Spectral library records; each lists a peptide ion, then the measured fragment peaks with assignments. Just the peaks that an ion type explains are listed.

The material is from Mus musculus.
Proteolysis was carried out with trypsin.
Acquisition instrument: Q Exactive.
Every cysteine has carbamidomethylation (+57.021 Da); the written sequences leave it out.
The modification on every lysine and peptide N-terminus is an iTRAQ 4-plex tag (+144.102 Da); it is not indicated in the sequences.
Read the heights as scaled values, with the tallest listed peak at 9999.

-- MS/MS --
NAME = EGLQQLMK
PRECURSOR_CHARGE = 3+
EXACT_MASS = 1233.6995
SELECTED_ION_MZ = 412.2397
MZ  norm. int.  assignment
101.071  1924  Imm-Q
104.053  503  Imm-M
145.108  2134  tag ion
246.157  778  a1
274.152  1710  b1
291.215  9999  y1
331.173  3242  b2
416.262  5336  a3
422.255  8568  y2
444.257  7646  b3
535.339  1765  y3
544.322  879  a4
572.316  4387  b4
646.372  926  y4-17
683.350  461  b5-17
700.375  1367  b5
P(correct): 0.99

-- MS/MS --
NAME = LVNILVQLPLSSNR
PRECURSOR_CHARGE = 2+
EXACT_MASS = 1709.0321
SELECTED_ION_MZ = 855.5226
MZ  norm. int.  assignment
145.108  4314  tag ion
158.092  1550  y1-17
175.119  3469  y1
213.160  1240  LV internal
228.134  1031  NI internal
230.198  1849  a1
258.192  4694  b1
272.135  1136  y2-17
341.218  1137  NIL internal
357.263  2408  b2
440.285  1132  VNIL internal
443.310  1495  a3
463.224  949  y4
471.304  9999  b3
556.393  1814  a4
584.390  5966  b4
656.337  3169  y6-17
673.364  3066  y6
697.474  1793  b5
914.508  3359  y8
1013.574  5424  y9
1126.656  6513  y10
1353.785  1933  y12
1452.859  1444  y13
P(correct): 0.99